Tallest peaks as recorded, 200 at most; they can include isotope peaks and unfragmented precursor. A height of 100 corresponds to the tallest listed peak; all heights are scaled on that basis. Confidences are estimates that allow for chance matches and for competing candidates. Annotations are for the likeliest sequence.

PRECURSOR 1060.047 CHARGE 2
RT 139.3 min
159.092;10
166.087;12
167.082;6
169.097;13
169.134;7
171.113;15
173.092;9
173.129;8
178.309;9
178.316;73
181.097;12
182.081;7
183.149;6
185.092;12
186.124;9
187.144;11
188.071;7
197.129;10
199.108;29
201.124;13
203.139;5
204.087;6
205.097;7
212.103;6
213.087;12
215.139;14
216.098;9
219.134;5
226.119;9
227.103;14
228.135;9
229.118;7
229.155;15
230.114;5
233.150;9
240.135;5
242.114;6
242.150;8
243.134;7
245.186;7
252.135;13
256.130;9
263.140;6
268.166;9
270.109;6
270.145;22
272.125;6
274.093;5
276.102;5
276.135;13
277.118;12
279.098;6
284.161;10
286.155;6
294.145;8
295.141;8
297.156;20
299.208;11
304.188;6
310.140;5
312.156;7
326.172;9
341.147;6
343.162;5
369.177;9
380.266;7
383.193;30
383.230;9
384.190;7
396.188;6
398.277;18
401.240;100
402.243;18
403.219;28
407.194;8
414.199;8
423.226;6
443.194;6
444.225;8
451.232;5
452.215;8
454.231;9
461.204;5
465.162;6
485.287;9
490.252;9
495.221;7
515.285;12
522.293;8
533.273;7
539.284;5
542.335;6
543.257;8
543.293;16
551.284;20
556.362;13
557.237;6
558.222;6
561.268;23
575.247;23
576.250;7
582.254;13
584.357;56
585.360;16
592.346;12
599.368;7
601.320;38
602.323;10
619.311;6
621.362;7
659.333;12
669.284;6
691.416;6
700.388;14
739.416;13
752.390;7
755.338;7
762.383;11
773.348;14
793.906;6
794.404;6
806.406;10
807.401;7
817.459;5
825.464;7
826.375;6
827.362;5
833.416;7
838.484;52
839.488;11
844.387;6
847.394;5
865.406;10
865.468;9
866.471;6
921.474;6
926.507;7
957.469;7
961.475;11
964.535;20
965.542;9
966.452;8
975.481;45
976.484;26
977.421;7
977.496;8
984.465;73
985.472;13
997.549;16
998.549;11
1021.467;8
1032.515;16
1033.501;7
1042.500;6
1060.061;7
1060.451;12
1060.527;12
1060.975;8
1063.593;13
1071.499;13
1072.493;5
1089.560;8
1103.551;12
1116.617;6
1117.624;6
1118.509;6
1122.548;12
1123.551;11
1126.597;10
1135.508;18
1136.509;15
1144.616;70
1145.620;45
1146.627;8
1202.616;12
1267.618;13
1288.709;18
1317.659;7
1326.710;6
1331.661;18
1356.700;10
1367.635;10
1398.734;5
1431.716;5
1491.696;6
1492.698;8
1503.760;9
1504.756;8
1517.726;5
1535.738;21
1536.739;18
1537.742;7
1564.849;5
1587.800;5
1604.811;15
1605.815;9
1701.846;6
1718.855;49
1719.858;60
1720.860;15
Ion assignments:
y2: 203.139
y3: 304.188
y4: 401.240
y5: 515.285
y9: 975.481
y10: 1122.548
y15: 1535.738
b2: 171.113
b3: 299.208
b4: 398.277
b5: 584.357
b8: 825.464
b9: 926.507
b10: 997.549
b11: 1144.616
b13: 1356.700
b14: 1503.760
b14^2+: 752.390
b15: 1604.811
b16: 1718.855
y4-H2O: 383.230
y9-H2O: 957.469
y15-H2O: 1517.726
b4-H2O: 380.266
b11-H2O: 1126.597
b15-NH3: 1587.800
b15-H2O^2+: 793.906
a5: 556.362
a11: 1116.617
int. PGS: 242.114
int. PTA-H2O: 252.135
int. PTA: 270.145
int. PGST: 343.162
int. NPTA: 384.190
int. STAF: 407.194
int. TNPT: 414.199
int. PDFT: 461.204
int. PGSTAF: 561.268
int. PDFTN: 575.247
W immonium: 159.092
y4 isotope: 402.243
int. PDFTN isotope: 576.250
b5 isotope: 585.360
b15-H2O^2+ isotope: 794.404
y9 isotope: 976.484
y9 2nd isotope: 977.496
b10 isotope: 998.549
a11 isotope: 1117.624
y10 isotope: 1123.551
b11 isotope: 1145.620
b11 2nd isotope: 1146.627
b14 isotope: 1504.756
y15 isotope: 1536.739
y15 2nd isotope: 1537.742
b15 isotope: 1605.815
b16 isotope: 1719.858
b16 2nd isotope: 1720.860
Top candidate: IGKVWPGSTAFPDFTNPTAL - high, 98%
Calculated mass: 2118.0786 Da | Matched intensity: 39% | Bond coverage: 14 of 19 | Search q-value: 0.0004 | From protein: Lysosomal alpha-glucosidase (GAA, P10253)

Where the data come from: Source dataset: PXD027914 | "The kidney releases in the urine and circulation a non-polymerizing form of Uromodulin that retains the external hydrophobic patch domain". Species: Homo sapiens. The digestion used chymotrypsin. Fragmentation used: HCD.